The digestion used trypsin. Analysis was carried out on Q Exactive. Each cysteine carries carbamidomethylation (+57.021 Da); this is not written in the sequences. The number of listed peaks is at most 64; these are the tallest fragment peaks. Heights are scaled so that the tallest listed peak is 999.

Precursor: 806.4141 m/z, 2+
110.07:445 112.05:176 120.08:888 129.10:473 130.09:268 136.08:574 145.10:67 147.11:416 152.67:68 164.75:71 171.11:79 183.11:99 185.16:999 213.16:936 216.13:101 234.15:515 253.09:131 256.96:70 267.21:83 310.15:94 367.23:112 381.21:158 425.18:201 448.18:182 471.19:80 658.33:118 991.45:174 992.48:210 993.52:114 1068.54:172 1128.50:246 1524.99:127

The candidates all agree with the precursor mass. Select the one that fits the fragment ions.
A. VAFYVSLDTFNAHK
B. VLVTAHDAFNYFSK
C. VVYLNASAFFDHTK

B.

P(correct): 99%
Marked peaks: 110.07 = Imm-H, 120.08 = Imm-F, 129.10 = y1-H2O, 130.09 = y1-NH3, 136.08 = Imm-Y, 147.11 = y1, 185.16 = a2, 213.16 = b2, 216.13 = y2-H2O, 234.15 = y2, 253.09 = HD internal, 310.15 = TAH internal, 381.21 = y3, 425.18 = TAHD internal, 448.18 = DAFN internal, 658.33 = y5, 991.45 = y8, 1068.54 = b10, 1128.50 = y9